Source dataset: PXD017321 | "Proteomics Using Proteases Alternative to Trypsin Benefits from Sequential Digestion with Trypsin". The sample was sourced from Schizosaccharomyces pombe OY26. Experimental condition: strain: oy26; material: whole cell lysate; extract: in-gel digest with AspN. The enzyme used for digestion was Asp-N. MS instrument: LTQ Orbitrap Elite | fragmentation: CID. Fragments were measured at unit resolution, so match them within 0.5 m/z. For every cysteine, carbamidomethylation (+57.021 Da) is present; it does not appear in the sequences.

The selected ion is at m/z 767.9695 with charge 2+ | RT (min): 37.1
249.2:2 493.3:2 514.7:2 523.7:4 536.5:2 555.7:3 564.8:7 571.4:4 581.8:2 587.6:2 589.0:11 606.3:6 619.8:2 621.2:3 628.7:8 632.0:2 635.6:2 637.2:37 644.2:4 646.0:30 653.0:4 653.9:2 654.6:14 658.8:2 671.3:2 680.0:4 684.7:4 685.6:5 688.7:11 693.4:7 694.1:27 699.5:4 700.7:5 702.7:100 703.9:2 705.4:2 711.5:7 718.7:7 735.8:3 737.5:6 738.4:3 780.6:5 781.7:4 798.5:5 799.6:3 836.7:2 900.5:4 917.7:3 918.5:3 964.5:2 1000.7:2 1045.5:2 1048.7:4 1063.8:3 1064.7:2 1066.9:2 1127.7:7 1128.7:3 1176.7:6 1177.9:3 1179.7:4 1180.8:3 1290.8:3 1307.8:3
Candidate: VKKNTKVSNKYII (0.99)
Chemical formula: C70H123N19O19 | Calculated mass: 1533.9243 Da | Precursor mass error: +0.1 ppm | Matched intensity: 48% | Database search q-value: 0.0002 | Protein's organism: Schizosaccharomyces pombe | Neutral mass: 1533.924 Da
Peak identities: 536.5 y_4 | 571.4 b_5 | 637.2 b_11-H2O^2+ | 654.6 y_11^2+ | 699.5 b_6 | 702.7 b_12^2+ | 737.5 y_6 | 738.4 y_6 isotope | 780.6 b_7-H2O | 798.5 b_7 | 799.6 b_7 isotope | 964.5 y_8 | 1048.7 y_9-NH3 | 1127.7 b_10 | 1128.7 b_10 isotope | 1179.7 y_10 | 1180.8 y_10 isotope | 1307.8 y_11